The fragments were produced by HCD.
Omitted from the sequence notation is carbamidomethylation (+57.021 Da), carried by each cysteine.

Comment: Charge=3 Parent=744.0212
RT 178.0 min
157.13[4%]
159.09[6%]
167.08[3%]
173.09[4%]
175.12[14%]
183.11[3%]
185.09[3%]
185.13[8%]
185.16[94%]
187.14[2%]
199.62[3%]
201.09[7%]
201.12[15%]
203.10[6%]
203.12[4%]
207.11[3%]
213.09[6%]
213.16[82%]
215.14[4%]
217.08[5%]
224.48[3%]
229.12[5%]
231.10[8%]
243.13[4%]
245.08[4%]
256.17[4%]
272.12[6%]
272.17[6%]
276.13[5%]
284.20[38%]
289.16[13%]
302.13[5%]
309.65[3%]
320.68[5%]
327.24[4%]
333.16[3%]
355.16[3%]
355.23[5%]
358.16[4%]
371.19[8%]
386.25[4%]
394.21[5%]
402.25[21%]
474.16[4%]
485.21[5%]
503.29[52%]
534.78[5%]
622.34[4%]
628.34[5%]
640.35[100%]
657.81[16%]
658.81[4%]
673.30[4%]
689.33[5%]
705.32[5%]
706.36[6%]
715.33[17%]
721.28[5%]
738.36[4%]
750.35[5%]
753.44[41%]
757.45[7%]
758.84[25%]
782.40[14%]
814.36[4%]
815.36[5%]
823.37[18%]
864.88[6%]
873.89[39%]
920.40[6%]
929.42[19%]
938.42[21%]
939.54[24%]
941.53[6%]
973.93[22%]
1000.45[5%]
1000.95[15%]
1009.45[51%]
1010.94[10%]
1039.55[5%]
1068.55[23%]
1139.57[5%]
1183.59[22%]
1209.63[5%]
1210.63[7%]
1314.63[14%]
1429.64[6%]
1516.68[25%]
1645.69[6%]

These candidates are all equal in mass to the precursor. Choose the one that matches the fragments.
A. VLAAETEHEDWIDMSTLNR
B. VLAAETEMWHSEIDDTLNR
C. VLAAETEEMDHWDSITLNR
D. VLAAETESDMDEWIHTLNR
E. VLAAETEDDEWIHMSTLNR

D - VLAAETESDMDEWIHTLNR.

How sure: 99%
Fragment ions:
ion	m/z
y1	175.12
y2	289.16
y3	402.25
y4	503.29
y5	640.35
y5 2+	320.68
y6	753.44
y8	1068.55
y8 2+	534.78
y9	1183.59
y10	1314.63
y10 2+	657.81
y11	1429.64
y11 2+	715.33
y12	1516.68
y12 2+	758.84
y13 2+	823.37
y14 2+	873.89
y15 2+	938.42
y16 2+	973.93
y17 2+	1009.45
y17 3+	673.30
b2	213.16
b3	284.20
b4	355.23
y5-H2O	622.34
y13-H2O 2+	814.36
y14-H2O 2+	864.88
a2	185.16
a4	327.24
internal-LA-CO	157.13
internal-AE-CO	173.09
internal-LA	185.13
internal-TL-CO	187.14
internal-AE	201.09
internal-ET-CO	203.10
internal-ET-H2O	213.09
internal-TL	215.14
internal-ES	217.08
internal-ET	231.10
internal-DE	245.08
internal-LAA	256.17
internal-AAE	272.12
internal-AET	302.13
immonium W	159.09